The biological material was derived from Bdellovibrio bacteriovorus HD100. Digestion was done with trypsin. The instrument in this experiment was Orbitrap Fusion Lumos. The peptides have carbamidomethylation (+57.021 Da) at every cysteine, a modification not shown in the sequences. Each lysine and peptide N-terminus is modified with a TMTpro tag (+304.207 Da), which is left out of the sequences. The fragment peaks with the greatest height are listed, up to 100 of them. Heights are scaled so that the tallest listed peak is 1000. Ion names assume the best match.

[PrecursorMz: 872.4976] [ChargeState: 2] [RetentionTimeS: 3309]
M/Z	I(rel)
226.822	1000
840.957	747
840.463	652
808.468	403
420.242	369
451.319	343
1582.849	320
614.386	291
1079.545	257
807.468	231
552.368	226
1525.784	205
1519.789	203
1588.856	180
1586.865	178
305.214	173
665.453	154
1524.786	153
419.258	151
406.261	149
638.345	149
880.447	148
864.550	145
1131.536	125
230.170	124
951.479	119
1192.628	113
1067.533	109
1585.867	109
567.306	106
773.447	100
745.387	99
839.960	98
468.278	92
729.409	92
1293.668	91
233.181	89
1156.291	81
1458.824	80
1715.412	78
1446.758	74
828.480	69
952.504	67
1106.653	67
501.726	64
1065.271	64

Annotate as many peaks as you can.
y1+ +K 451.319
y2+ +T 552.368
y3+ +I 665.453
y5+ +AQ 864.550
y8+ +GGQ 1106.653
b1+ +D 420.242
b2+ +F 567.306
b3+ +A 638.345
b6+ +GGQ 880.447
b7+ +A 951.479
b8+ +Q 1079.545
b9+ +I 1192.628
b10+ +T 1293.668
intact tag 305.214

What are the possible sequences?
DFAGGQAQITK
ID confidence: 99%

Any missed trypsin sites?
No.

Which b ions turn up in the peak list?
b1, b2, b3, b6, b7, b8, b9 and b10.

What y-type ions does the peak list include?
y1, y2, y3, y5 and y8.

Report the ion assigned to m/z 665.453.
mz=665.453; ion=y3+; description=the last 3 residues (ITK), charge 1+